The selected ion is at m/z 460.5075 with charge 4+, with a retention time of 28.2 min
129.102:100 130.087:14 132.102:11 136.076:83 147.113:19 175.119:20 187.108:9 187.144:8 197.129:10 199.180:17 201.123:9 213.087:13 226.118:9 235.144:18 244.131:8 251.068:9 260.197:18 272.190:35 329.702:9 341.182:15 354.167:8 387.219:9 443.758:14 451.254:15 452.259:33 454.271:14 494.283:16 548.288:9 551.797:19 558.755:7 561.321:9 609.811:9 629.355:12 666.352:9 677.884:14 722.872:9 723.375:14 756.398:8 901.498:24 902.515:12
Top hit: EELIPDKLPDKTAELK
Conf.: probable
Mods: none | Monoisotopic mass: 1838.0037 Da | Matched intensity: 40% | Bonds covered: 6 of 15 | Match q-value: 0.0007 | Neutral mass: 1838.001 Da
Fragment assignments: y1-H2O+ at 129.102; y1-NH3+ at 130.087; y1+ at 147.113; y2+ at 260.197; internal PDK at 341.182; b3-H2O+ at 354.167; y8++ at 451.254; y12+++ at 452.259; y5+ at 561.321; y11++ at 629.355; y12++ at 677.884; y8+ at 901.498

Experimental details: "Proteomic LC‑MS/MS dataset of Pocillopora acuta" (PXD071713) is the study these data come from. Derived from Pocillopora acuta. The study asks which coral proteins change at the onset of metamorphosis, from swimming planula to the metamorphosis-committed settler (stage 4). Pools of larvae from distinct brooding Pocillopora acuta parent colonies were sampled at both stages to consider maternal carry-over effects. Sample conditions: material: whole larvae (pool of 10); time: planula larva. Enzymatic digestion was performed using trypsin. The mass spectrometer used was Q Exactive HF, with HCD as the fragmentation method.